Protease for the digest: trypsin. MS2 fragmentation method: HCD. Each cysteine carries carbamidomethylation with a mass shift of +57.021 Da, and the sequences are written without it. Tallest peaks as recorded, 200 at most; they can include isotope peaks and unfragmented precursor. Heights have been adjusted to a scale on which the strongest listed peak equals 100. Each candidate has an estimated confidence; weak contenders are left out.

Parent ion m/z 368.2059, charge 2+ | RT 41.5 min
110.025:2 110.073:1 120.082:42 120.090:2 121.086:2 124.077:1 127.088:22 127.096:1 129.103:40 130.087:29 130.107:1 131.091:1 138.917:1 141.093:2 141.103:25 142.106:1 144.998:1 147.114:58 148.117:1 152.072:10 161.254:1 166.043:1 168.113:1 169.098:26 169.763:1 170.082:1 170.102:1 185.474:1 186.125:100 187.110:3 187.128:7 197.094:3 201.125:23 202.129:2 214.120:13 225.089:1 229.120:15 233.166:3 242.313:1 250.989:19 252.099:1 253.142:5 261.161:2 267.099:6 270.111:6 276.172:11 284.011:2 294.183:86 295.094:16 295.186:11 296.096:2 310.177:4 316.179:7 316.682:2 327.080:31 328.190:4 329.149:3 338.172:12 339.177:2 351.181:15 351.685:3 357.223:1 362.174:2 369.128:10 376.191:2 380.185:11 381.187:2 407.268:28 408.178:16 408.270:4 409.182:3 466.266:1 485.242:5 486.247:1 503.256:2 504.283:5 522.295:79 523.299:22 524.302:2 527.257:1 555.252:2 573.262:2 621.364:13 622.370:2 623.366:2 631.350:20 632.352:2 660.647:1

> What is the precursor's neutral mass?
It is 734.397 Da, since (m/z − 1.00728) × 2 gives that value.

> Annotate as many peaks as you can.
186.125 = a2, 294.183 = y2, 522.295 = y4, 147.114 = y1, 120.082 = Imm-F, 129.103 = y1-H2O, 130.087 = y1-NH3, 407.268 = y3, 201.125 = internal-N(deam)I-CO, 523.299 = y4 isotope, 229.120 = internal-N(deam)I, 214.120 = b2, 621.364 = y5, 295.186 = y2 isotope, 276.172 = y2-H2O, 187.128 = a2 isotope, 504.283 = y4-H2O, 408.270 = y3 isotope, 328.190 = internal-VN(deam)I, 329.149 = b3, 233.166 = internal-IF-CO, 197.094 = b2-NH3, 622.370 = y5 isotope, 524.302 = y4 2nd isotope, 121.086 = Imm-F isotope, 202.129 = internal-N(deam)I-CO isotope, 261.161 = internal-IF, 376.191 = internal-N(deam)IF, 148.117 = y1 isotope, 131.091 = y1-NH3 isotope, 130.107 = y1-H2O isotope

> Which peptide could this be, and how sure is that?
#1 NVN(deam)IFK (0.99)

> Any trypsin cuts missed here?
Count: 0.

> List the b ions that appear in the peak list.
b2 and b3.